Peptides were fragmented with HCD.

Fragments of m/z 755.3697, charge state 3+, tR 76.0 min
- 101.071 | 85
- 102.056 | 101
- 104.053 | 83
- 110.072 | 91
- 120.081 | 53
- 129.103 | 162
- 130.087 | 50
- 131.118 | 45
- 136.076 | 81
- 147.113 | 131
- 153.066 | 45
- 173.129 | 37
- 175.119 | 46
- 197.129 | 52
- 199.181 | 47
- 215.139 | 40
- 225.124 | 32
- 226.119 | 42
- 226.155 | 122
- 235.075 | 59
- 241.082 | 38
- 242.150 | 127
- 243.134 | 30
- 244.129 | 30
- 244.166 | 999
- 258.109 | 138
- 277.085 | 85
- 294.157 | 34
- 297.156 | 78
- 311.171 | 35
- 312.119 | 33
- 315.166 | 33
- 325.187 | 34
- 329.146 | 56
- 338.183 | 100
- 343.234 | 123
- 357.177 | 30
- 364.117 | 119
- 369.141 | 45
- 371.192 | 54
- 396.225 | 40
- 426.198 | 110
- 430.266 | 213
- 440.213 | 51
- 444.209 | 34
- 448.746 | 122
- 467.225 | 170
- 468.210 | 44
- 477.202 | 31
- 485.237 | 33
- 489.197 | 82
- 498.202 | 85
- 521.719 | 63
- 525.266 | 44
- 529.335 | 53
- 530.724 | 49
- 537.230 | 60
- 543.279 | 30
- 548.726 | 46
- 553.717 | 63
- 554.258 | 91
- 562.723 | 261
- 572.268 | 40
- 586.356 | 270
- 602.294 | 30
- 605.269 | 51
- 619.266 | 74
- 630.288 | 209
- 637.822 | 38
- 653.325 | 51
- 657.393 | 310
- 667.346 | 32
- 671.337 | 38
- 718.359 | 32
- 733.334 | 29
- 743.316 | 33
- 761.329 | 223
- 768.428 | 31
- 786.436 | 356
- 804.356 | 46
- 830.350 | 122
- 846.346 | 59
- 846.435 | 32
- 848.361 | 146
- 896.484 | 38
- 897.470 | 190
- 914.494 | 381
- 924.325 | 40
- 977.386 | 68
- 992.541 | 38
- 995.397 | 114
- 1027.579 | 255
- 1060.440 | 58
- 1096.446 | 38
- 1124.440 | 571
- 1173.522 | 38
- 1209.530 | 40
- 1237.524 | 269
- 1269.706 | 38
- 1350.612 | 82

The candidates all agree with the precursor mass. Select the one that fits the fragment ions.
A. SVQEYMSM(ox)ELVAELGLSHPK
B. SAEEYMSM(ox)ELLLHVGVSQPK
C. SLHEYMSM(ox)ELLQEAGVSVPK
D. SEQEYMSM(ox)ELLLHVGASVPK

Candidate C: SLHEYMSM(ox)ELLQEAGVSVPK. The number of matched b and y ions is 4 for A, 2 for B, 24 for C and 6 for D.

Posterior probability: 0.99
Peak labels: 147.113: y1, 244.166: y2, 343.234: y3, 430.266: y4, 529.335: y5, 586.356: y6, 657.393: y7, 786.436: y8, 914.494: y9, 1027.579: y10, 1269.706: y12, 338.183: b3, 467.225: b4, 630.288: b5, 761.329: b6, 848.361: b7, 995.397: b8, 498.202: b8++, 1124.440: b9, 562.723: b9++, 1237.524: b10, 619.266: b10++, 1350.612: b11, 804.356: b13++, 129.103: y1-H2O, 130.087: y1-NH3, 226.155: y2-H2O, 768.428: y8-H2O, 896.484: y9-H2O, 897.470: y9-NH3, 448.746: y9-H2O++, 743.316: b6-H2O, 830.350: b7-H2O, 977.386: b8-H2O, 489.197: b8-H2O++, 1060.440: b9-CH4SO, 553.717: b9-H2O++, 1173.522: b10-CH4SO, 173.129: a2, 602.294: a5, 733.334: a6, 1096.446: a9, 1209.530: a10, 197.129: VP internal, 215.139: EL-CO internal, 225.124: EL-H2O internal, 226.119: GVS-H2O internal, 235.075: SM(ox) internal, 242.150: LQ internal, 243.134: EL internal, 244.129: GVS internal, 258.109: QE internal, 277.085: M(ox)E internal, 315.166: AGVS internal, 329.146: QEA internal, 357.177: EAGV internal, 364.117: SM(ox)E internal, 371.192: LQE internal, 477.202: SM(ox)EL internal, 101.071: Imm-Q, 102.056: Imm-E, 104.053: Imm-M, 110.072: Imm-H, 136.076: Imm-Y